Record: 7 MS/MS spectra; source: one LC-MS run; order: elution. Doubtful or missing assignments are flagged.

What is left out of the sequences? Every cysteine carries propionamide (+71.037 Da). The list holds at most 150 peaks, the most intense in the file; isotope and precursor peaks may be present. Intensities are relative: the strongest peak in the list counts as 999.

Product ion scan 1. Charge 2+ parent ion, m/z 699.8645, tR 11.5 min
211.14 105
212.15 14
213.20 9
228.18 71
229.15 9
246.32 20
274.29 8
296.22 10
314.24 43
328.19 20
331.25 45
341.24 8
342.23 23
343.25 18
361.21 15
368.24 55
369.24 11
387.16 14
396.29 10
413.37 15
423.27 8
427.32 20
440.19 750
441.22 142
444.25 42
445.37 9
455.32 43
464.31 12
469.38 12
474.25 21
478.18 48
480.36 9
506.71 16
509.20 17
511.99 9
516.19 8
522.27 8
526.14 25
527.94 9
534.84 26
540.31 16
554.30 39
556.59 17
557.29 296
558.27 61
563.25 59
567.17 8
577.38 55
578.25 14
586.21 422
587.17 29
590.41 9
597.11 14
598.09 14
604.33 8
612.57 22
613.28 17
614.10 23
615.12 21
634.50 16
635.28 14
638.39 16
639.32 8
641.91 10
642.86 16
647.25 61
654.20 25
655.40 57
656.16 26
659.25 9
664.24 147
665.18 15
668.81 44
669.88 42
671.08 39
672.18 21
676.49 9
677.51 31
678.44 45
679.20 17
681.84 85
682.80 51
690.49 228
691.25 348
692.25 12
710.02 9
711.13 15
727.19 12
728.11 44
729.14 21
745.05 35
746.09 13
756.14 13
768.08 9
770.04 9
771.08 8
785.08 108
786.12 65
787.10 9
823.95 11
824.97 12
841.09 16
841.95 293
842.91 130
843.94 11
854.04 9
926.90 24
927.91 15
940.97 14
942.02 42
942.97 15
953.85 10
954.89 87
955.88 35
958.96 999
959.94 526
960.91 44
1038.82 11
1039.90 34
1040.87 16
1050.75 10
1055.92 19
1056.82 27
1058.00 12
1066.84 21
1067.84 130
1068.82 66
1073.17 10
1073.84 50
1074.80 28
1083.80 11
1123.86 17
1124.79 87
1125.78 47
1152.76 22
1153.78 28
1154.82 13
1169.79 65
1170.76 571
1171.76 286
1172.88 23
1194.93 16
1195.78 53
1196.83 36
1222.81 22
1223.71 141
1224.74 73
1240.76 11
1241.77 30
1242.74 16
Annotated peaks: 331.25 [y3], 444.25 [y4], 557.29 [y5], 664.24 [y12^2], 228.18 [b2], 440.19 [b4], 314.24 [y3-17], 427.32 [y4-17], 211.14 [b2-17], 654.20 [b6-17], 586.21 [y11^2 or a5], 691.25 [prec-18^2], 441.22 [b4+i], 445.37 [y4+i], 558.27 [y5+i]
Peptide: ARPN(+0.98)CGGNLLGVR
Confidence: 65%
Next best: ARPNCGGN(+0.98)LLGVR 25%
Same sequence; the site is what is uncertain.
Taxon: Homo sapiens

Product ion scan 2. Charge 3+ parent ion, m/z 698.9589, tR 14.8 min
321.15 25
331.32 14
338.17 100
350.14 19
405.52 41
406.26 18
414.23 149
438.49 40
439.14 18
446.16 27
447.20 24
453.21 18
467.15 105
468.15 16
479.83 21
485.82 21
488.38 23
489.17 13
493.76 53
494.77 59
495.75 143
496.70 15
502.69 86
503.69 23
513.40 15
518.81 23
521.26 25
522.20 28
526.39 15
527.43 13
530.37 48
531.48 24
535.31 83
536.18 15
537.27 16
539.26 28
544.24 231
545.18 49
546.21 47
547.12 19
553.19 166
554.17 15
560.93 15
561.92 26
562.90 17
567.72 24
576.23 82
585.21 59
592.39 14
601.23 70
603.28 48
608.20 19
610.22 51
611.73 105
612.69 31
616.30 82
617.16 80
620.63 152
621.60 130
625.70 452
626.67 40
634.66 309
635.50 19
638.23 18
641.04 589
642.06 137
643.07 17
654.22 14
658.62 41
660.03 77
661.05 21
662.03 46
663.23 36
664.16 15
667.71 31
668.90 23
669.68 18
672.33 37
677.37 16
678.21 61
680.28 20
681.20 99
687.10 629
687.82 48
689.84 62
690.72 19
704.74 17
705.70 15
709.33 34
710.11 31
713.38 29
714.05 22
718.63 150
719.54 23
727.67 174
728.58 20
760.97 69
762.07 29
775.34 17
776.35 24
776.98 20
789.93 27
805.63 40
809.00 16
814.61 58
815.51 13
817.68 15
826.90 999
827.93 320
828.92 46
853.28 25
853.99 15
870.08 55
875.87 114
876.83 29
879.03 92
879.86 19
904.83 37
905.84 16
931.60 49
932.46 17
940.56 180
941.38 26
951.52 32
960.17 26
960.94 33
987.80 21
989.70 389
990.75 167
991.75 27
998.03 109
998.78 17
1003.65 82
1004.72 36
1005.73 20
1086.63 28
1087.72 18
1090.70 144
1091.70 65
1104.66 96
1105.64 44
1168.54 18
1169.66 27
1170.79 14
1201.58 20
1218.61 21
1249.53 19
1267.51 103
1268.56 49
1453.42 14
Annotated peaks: 338.17 [y2], 467.15 [y3], 641.04 [y4], 826.90 [y5], 414.23 [y5^2], 495.75 [y6^2], 610.22 [y8^2], 667.71 [y9^2], 940.56 [y13^2], 998.03 [y14^2], 502.69 [b8^2], 553.19 [b9^2], 634.66 [b10^2], 727.67 [b11^2], 879.03 [b13^2], 960.94 [b14^2], 544.24 [b9-18^2], 625.70 [b10-18^2], 718.63 [y10^2 or b11-18^2], 468.15 [y3+i], 642.06 [y4+i], 827.93 [y5+i]
Peptide: VDCRN(+0.98)TDQTYWCEYR
Confidence: 90%
Bonds covered: 11 of 14
Taxon: Homo sapiens
Order taken from the database: C3-T6

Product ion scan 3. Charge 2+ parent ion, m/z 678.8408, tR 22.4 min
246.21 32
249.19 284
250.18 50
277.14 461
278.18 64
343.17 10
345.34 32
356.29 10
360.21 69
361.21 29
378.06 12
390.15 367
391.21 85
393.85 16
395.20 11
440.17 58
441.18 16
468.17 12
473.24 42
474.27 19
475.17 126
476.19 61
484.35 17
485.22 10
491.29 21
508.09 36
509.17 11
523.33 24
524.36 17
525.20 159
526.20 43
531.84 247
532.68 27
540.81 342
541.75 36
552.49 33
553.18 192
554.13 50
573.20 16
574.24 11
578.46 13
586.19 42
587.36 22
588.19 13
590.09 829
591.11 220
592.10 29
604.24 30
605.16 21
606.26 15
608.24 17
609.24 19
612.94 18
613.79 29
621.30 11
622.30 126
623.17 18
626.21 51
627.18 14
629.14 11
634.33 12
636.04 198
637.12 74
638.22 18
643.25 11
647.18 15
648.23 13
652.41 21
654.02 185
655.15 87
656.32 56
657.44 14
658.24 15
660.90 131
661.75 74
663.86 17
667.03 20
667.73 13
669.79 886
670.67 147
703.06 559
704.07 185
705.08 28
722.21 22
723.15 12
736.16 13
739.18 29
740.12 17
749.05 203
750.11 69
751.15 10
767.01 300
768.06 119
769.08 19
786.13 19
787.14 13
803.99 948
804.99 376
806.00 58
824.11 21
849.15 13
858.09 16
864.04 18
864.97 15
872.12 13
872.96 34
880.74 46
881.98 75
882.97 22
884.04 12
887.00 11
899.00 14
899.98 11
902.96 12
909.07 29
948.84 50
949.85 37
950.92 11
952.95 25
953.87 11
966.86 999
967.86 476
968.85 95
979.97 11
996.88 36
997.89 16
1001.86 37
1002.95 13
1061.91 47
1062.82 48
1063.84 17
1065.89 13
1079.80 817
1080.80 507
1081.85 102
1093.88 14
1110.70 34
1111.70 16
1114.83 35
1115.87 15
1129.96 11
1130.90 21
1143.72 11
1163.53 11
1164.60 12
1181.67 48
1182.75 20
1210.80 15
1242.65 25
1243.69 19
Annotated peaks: 246.21 [y2], 360.21 [y3], 475.17 [y4], 590.09 [y5], 703.06 [y6], 803.99 [y7], 540.81 [y9^2], 622.30 [y10^2], 277.14 [b2], 390.15 [b3], 553.18 [b4], 654.02 [b5], 531.84 [y9-18^2], 636.04 [b5-18], 249.19 [a2], 525.20 [a4], 669.79 [prec-18^2], 391.21 [b3+i], 554.13 [b4+i], 591.11 [y5+i], 637.12 [b5-18+i], 655.15 [b5+i], 704.07 [y6+i], 804.99 [y7+i]
Peptide: IYLYTLN(+0.98)DNAR
Confidence: 80%
Next best: IYLYTLNDN(+0.98)AR 10%
Same sequence; the site is what is uncertain.
Taxon: Homo sapiens

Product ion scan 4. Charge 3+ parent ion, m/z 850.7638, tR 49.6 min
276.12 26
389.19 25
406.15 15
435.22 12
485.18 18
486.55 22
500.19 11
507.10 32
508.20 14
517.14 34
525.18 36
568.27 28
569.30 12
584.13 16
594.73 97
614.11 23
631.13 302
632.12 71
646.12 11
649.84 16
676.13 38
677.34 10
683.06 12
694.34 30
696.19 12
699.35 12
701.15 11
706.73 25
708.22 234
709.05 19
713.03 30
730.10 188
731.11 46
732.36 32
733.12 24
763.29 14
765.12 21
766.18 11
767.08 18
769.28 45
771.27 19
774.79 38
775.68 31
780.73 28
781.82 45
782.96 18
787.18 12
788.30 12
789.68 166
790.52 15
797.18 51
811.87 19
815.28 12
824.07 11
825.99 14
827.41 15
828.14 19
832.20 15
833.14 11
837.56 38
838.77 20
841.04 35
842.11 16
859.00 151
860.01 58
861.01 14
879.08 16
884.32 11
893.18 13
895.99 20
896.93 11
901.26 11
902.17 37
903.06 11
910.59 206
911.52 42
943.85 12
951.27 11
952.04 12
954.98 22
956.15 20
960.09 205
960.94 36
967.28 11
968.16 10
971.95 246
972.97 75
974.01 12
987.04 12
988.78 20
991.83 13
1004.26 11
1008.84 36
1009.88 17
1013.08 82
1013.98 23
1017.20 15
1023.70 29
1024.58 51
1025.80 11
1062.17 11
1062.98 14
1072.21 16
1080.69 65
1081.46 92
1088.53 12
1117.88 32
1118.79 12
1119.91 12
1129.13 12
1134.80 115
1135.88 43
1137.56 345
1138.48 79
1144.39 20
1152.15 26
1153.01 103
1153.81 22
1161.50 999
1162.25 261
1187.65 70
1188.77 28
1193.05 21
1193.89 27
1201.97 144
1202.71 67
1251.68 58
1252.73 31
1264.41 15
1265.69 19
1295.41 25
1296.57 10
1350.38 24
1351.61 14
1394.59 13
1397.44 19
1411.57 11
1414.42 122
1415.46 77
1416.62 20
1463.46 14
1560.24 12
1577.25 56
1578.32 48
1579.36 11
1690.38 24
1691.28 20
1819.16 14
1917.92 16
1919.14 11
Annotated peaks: 276.12 [y2], 389.19 [y3], 517.14 [y4], 631.13 [y5], 730.10 [y6], 859.00 [y7], 486.55 [y8^2], 568.27 [y9^2], 706.73 [y11^2], 1013.08 [y16^2], 1162.25 [y19^2], 525.18 [b5], 708.22 [b12^2], 789.68 [b13^2], 910.59 [b15^2], 960.09 [b16^2], 1081.46 [b18^2], 614.11 [y5-17], 1153.01 [y19-18^2], 507.10 [b5-18], 765.12 [b7-17], 780.73 [b13-18^2], 508.20 [b5-18+i], 632.12 [y5+i], 731.11 [y6+i], 766.18 [b7-17+i], 860.01 [y7+i]
Peptide: NIPTVNE(+14.02)NLENYYLEVNQLEK
Confidence: 85%
Bonds covered: 11 of 20
Taxon: Homo sapiens
Order taken from the database: N1-I2, P3-V5, N6-E10, N11-Y12, E20-K21

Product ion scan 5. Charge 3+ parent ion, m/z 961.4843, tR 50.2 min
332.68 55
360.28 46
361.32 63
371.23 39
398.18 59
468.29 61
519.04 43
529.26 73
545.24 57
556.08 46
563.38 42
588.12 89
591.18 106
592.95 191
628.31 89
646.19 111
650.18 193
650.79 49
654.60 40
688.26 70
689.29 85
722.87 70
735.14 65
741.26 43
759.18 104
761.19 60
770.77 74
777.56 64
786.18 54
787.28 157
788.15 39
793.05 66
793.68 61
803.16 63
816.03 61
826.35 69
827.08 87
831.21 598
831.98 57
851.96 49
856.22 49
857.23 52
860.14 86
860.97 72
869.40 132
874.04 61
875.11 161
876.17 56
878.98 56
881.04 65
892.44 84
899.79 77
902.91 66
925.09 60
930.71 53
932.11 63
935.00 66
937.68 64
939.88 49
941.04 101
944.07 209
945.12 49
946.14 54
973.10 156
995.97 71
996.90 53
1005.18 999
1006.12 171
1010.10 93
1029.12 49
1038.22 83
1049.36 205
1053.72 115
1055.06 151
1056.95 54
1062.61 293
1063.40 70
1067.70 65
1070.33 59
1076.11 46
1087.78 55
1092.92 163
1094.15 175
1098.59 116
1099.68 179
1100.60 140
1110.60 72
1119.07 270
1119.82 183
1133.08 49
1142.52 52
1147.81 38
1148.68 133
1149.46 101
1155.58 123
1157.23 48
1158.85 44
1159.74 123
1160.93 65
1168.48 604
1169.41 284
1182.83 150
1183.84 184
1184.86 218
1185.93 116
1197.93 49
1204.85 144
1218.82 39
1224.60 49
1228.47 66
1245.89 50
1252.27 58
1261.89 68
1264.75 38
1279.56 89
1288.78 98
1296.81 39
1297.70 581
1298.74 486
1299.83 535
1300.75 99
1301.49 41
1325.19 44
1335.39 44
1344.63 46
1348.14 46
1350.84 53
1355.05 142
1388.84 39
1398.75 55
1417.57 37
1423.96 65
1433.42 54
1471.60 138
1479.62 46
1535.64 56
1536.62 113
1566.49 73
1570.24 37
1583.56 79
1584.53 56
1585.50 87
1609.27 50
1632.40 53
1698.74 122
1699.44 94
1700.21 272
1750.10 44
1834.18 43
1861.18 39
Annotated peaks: 361.32 [y3], 1183.84 [y10], 650.18 [y11^2], 770.77 [y13^2], 892.44 [y16^2], 1005.18 [y18^2], 1062.61 [y19^2], 1119.07 [y20^2], 1168.48 [y21^2], 1049.36 [b19^2], 1098.59 [b20^2], 1204.85 [b22^2], 1355.05 [b25^2], 1053.72 [y19-18^2], 1159.74 [y21-18^2]
Peptide: AFQTVVLDPEGDAQIDPNWVVLNQ(+0.98)GR
Confidence: 30%
Next best: AFQTVVLDPEGDAQIDPNWVVLN(+0.98)QGR 30%; AFQTVVLDPEGDAQIDPN(+0.98)WVVLNQGR 25%
Same sequence; the site is what is uncertain.
Taxon: Homo sapiens

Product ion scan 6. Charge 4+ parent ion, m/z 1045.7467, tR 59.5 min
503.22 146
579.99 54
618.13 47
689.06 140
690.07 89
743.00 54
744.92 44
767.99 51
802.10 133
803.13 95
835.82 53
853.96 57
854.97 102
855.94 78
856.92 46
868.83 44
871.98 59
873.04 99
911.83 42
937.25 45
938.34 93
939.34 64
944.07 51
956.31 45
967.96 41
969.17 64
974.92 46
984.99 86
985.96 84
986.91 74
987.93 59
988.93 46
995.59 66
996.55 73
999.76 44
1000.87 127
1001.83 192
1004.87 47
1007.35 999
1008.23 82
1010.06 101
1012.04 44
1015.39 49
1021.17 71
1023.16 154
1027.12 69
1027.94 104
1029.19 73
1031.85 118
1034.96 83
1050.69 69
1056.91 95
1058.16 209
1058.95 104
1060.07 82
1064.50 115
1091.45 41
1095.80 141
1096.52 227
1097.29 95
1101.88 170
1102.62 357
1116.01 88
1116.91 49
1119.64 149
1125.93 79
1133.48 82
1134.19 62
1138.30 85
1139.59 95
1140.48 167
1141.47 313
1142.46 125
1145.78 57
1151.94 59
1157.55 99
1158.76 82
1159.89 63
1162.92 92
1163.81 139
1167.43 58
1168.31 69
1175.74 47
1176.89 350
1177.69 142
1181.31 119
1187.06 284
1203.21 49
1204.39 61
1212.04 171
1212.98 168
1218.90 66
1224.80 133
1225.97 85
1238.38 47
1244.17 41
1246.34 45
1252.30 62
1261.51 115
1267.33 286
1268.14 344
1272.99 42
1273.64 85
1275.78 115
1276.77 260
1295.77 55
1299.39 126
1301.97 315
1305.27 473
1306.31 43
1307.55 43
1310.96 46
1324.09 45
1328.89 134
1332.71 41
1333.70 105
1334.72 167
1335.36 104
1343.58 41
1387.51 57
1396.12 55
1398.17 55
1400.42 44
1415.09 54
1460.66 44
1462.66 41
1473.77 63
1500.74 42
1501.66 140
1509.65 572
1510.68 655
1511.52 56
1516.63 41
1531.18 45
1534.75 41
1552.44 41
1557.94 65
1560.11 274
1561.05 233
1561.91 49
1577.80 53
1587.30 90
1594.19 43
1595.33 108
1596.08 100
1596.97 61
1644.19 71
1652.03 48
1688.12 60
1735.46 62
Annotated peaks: no ion series assigned
Peptide: no peptide assigned

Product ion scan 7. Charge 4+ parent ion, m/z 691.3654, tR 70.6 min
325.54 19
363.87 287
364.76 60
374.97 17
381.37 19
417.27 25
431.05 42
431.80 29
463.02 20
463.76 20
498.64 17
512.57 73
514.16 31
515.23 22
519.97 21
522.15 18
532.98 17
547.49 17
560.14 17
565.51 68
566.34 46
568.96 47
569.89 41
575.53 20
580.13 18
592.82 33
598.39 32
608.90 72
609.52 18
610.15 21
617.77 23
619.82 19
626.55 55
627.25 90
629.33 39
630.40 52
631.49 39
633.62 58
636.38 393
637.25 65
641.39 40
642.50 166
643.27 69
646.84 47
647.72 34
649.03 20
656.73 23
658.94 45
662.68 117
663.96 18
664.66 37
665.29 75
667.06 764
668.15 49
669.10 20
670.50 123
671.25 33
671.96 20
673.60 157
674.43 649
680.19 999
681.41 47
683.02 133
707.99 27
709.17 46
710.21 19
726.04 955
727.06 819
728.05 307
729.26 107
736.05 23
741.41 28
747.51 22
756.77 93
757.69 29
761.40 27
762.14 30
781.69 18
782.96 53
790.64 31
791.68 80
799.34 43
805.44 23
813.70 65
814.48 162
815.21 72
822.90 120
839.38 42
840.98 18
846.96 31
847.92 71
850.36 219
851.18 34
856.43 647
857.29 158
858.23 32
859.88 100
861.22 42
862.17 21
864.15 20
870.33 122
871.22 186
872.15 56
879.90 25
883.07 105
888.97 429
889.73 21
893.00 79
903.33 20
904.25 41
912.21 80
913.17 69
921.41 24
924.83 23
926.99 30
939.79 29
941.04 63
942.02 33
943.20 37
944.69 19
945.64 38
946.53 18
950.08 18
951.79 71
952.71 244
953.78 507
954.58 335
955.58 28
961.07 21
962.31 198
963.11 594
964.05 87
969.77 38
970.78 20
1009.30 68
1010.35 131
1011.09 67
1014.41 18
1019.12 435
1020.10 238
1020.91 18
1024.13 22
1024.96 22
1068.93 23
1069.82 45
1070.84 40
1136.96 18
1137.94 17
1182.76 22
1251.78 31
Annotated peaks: 629.33 [y5], 363.87 [y6^2], 839.38 [y7], 756.77 [y13^2], 870.33 [y15^2], 856.43 [y22^3], 1251.78 [b11], 912.21 [b16^2], 1019.12 [b18^2], 953.78 [b17-18^2], 1010.35 [b18-18^2]
Peptide: VPTAIHQLYLDSNKIETIPN(+0.98)GYFK
Confidence: 95%
Bonds covered: 7 of 23
Taxon: Homo sapiens
Order taken from the database: V1-P2, T3-Y9, L10-D11, S12-E16, N20-K24

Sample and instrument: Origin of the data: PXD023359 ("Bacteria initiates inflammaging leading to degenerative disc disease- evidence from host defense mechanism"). Biological source: Homo sapiens. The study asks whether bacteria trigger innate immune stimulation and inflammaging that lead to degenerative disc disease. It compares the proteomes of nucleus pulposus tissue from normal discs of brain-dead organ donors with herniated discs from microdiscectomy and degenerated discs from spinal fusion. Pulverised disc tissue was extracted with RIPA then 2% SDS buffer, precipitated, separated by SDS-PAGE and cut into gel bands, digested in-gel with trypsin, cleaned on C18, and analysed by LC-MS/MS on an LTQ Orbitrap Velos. Recorded for this sample: clinical group: normal disc. Enzyme used for proteolysis: trypsin. Instrument = LTQ Orbitrap Velos; fragmentation = CID. Fragment m/z values are accurate only to about 0.5.